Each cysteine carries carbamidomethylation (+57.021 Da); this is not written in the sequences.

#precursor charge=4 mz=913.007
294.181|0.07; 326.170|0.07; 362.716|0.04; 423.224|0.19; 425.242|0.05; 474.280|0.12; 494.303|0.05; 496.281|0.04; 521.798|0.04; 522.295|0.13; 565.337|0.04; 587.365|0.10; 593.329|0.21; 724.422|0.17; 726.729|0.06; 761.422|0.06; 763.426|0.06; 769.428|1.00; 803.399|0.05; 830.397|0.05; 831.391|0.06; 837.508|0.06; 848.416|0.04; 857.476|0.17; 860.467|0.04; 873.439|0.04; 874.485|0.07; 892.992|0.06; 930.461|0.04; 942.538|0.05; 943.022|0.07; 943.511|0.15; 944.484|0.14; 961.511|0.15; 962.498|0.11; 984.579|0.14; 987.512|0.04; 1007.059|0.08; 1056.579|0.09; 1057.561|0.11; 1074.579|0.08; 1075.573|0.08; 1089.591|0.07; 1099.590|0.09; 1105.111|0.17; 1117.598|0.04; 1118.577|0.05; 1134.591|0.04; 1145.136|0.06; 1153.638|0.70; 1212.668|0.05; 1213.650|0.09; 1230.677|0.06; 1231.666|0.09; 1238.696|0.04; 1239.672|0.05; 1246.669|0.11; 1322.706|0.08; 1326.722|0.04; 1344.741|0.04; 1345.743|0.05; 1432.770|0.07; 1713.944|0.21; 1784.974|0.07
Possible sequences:
1. LLTYNGDLALVGLPPVEVAPALSVFDFIHLGNRK (prob. 98%)
Formula: C171H270N42O46 | Theoretical neutral mass: 3648.0079 Da | Matched intensity: 79% | Bond coverage: 20 of 33 | Stretches of unproven order: L1-A9, P20-L22, G31-K34
Explained peaks:
ion	m/z
y5^2	294.181
int(PVE)	326.170
y6^2	362.716
int(PPVE)	423.224
int(PVEV)	425.242
y4	474.280
int(PVEVA)	496.281
int(PPVEV)	522.295
y5	587.365
int(PPVEVA)	593.329
y6	724.422
y21^3	769.428
y7	837.508
y15^2	857.476
b8-NH3	873.439
y16^2	892.992
y17^2	942.538
b9-NH3	944.484
b9	961.511
y8	984.579
y18^2	1007.059
y19^2	1056.579
b10-NH3	1057.561
b10	1074.579
b10 isotope	1075.573
y9	1099.590
y20^2	1105.111
y21-NH3^2	1145.136
y21^2	1153.638
b12-H2O	1212.668
b12-NH3	1213.650
b12	1230.677
y23^2	1238.696
y10	1246.669
b13-NH3	1326.722
y25^2	1344.741
y11	1345.743
y12	1432.770
y15	1713.944
y16	1784.974

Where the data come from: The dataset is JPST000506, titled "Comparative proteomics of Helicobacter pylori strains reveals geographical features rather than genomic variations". Recorded for this sample: organism: Helicobacter pylori. Peptides were generated by digestion with trypsin.